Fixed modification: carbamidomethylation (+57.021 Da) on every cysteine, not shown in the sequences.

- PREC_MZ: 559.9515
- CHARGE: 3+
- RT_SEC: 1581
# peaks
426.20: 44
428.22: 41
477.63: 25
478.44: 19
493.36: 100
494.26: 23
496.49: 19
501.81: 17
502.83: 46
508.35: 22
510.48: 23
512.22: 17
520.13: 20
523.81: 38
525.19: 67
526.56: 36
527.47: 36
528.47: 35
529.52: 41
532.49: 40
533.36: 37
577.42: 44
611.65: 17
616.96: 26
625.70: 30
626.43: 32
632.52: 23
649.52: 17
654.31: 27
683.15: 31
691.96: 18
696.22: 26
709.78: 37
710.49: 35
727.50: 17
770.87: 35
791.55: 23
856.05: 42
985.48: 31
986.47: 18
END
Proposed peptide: HSLEKPDSENIPPSK
Match confidence: strong
Other candidates: n/a
Calculated mass: 1676.8370 Da; Share of listed intensity explained: 13%; Protein: Pleckstrin homology domain-containing family A member 6 (Plekha6, Q7TQG1); Protein positions: 174-188; Residues whose order the peaks leave open: L3-E9, N10-I11, P12-K15
Fragment assignments: {"428.22": "y4", "512.22": "b9 2+", "616.96": "b11-H2O 2+", "625.70": "b11 2+", "727.50": "y13 2+", "770.87": "y14 2+"}

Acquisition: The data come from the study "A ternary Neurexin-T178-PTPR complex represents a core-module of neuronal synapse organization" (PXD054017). Species in the dataset: Mus musculus and Rattus norvegicus. Conditions of this sample: material: brain membrane fraction; treatment: affinity purification with anti-NRX1A; method: Orbitrap Elite, CID top10. Digestion: trypsin. The technique used to fragment the peptides was CID. Expect fragment mass errors of up to 0.5 m/z.